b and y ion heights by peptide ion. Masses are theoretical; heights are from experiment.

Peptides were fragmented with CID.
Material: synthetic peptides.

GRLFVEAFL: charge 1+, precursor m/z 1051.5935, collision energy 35
474.282[7] <b4>
573.351[12] <b5>
702.393[100] <b6>
773.430[22] <b7>
920.499[36] <b8>
994.572[3] <y8>

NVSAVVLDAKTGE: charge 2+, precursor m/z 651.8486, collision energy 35
205.082[4] <y2>
214.119[7] <b2>
301.151[2] <b3>
306.130[22] <y3>
310.648[5] <y6++>
367.190[1] <y7++>
372.188[8] <b4>
416.724[3] <y8++>
434.225[36] <y4>
466.258[2] <y9++>
471.256[42] <b5>
499.287[3] <b10++>
501.777[2] <y10++>
505.262[33] <y5>
545.293[4] <y11++>
549.811[5] <b11++>
570.325[49] <b6>
578.322[9] <b12++>
594.827[19] <y12++>
620.289[100] <y6>
683.409[34] <b7>
733.373[72] <y7>
798.436[25] <b8>
832.441[88] <y8>
869.473[36] <b9>
931.509[27] <y9>
997.568[40] <b10>
1002.547[10] <y10>
1089.579[46] <y11>
1098.615[24] <b11>
1155.637[11] <b12>

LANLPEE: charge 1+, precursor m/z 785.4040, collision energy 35
299.171[11] <b3>
374.156[100] <y3>
412.255[25] <b4>
487.240[8] <y4>
509.308[4] <b5>
601.283[6] <y5>
638.351[11] <b6>
672.320[1] <y6>

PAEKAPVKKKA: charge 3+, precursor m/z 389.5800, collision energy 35
169.097[15] <b2>
218.150[10] <y2>
249.140[5] <b5++>
298.140[10] <b3>
335.734[41] <y6++>
346.245[10] <y3>
347.200[13] <b7++>
371.253[38] <y7++>
411.248[10] <b8++>
426.235[15] <b4>
435.300[80] <y8++>
474.340[21] <y4>
475.295[31] <b9++>
497.272[8] <b5>
499.821[80] <y9++>
535.340[100] <y10++>
539.343[10] <b10++>
573.408[5] <y5>
670.461[18] <y6>
741.498[8] <y7>
821.488[5] <b8>

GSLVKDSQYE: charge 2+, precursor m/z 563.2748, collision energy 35
243.158[2] <b5++>
258.145[11] <b3>
311.124[61] <y2>
357.213[32] <b4>
408.217[2] <b8++>
434.706[1] <y7++>
439.182[5] <y3>
485.308[8] <b5>
489.748[33] <b9++>
491.248[42] <y8++>
526.214[3] <y4>
534.764[2] <y9++>
600.335[6] <b6>
641.241[15] <y5>
687.367[10] <b7>
769.336[72] <y6>
815.426[100] <b8>
868.405[37] <y7>
978.489[58] <b9>
981.489[5] <y8>

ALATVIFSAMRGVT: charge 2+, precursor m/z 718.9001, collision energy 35
276.155[1] <y3>
432.257[2] <y4>
456.282[3] <b5>
563.297[4] <y5>
569.366[3] <b6>
581.326[24] <b11++>
609.837[34] <b12++>
626.840[2] <y12++>
634.334[3] <y6>
659.371[100] <b13++>
683.382[3] <y13++>
803.466[2] <b8>
868.435[4] <y8>
874.503[2] <b9>
981.519[3] <y9>
1005.544[2] <b10>
1161.645[12] <b11>
1218.666[16] <b12>
1317.735[1] <b13>

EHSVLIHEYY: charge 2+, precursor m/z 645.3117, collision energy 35
267.109[23] <b2>
345.145[20] <y2>
354.141[7] <b3>
408.722[3] <b7++>
453.209[3] <b4>
473.243[20] <b8++>
474.187[13] <y3>
554.775[100] <b9++>
566.293[13] <b5>
580.790[10] <y9++>
611.246[50] <y4>
679.377[27] <b6>
724.330[23] <y5>
816.436[13] <b7>
837.414[40] <y6>
936.483[13] <y7>
945.479[20] <b8>
1023.515[50] <y8>
1108.542[7] <b9>

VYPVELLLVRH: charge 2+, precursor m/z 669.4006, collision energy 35
263.139[3] <b2>
312.178[6] <y2>
360.192[1] <b3>
411.246[7] <y3>
489.808[2] <y8++>
524.330[12] <y4>
538.335[100] <y9++>
588.303[1] <b5>
591.866[3] <b10++>
619.866[6] <y10++>
637.414[9] <y5>
701.387[2] <b6>
750.498[3] <y6>
814.471[4] <b7>
879.541[7] <y7>
927.555[2] <b8>
1026.623[2] <b9>
1075.662[15] <y9>
1182.724[14] <b10>